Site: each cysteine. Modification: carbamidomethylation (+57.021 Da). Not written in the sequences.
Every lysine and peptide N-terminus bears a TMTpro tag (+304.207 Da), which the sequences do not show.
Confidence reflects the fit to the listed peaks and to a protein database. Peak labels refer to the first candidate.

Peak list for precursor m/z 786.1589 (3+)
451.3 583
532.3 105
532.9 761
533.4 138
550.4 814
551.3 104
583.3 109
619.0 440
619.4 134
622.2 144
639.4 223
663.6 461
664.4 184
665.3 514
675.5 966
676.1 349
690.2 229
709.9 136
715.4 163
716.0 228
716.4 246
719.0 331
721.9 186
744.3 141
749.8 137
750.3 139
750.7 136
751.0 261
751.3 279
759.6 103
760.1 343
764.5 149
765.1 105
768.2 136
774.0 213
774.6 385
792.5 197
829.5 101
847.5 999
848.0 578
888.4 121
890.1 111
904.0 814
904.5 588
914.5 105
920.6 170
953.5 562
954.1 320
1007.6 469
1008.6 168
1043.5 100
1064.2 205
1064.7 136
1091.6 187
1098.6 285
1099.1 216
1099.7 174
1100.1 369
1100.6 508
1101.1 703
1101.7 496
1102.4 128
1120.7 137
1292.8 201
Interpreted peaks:
847.5	b10++
675.5	b7++
904.0	b11++
550.4	y2
532.9	b4++
451.3	y1
953.5	b12++
1007.6	y6
663.6	y3
619.0	b6++
719.0	b8++
774.0	b9-H2O++
1292.8	y9
792.5	y4
664.4	y3 isotope
920.6	y5
1008.6	y6 isotope
1120.7	y7
1064.7	b4
551.3	y2 isotope
Suggested sequence: VKIDTAISQEIVK
How sure: 99%
Modifications: only the fixed ones
Molecular formula: C88[13C]21H189N19[15N]6O30
Bond coverage: 8 of 12
Precursor neutral mass: 2355.455 Da
Residues whose order the peaks leave open: V1-D4, T5-A6

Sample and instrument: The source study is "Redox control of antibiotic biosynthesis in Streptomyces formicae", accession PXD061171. The sample is from Streptomyces formicae. The study examines how the formicamycin biosynthetic gene cluster in Streptomyces formicae is regulated by its pathway-specific regulators, including the redox-sensitive MarR-family repressor ForJ. Whole-cell proteomics compared wild type with a forJ deletion mutant grown on solid medium, using TMT16plex multiplexing with high-pH reversed-phase fractionation. For digestion, trypsin was used. Acquired on Orbitrap Eclipse with CID. Expect fragment mass errors of up to 0.5 m/z.